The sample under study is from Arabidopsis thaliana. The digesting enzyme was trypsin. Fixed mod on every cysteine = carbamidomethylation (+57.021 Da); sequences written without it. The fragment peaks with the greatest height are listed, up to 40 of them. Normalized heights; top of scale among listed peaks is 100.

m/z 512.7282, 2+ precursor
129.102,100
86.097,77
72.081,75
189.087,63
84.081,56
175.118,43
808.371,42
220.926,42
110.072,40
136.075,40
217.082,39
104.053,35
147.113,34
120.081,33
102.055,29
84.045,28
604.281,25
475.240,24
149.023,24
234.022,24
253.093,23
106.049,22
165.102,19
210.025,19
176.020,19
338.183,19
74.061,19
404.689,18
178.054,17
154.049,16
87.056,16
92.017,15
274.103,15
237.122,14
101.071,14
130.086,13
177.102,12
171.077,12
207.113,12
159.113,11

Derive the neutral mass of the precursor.
A neutral mass of 1023.442 Da follows from (m/z − 1.00728) × 2.

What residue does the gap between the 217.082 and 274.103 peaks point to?
A residue mass of 57.021, that of glycine (G), matches the observed gap of 57.021.

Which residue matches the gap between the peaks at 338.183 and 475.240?
The interval measures 137.057 and matches histidine (H), residue mass 137.059.

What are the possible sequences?
1. SEGFEHYR	confident, 99%

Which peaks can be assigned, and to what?
Imm-E-H2O = 84.045, Imm-E = 102.055, Imm-H = 110.072, Imm-F = 120.081, Imm-Y = 136.075, y1 = 175.118, a2 = 189.087, b2 = 217.082, b3 = 274.103, y2 = 338.183, y6++ = 404.689, y3 = 475.240, y4 = 604.281, y6 = 808.371

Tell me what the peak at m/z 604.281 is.
Identity of m/z 604.281: y4 - the last 4 residues (EHYR), charge 1+.

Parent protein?
Proliferating cellular nuclear antigen 1 (PCNA, Q9M7Q7), residues 54 to 61; number of other genes with the same peptide: 1.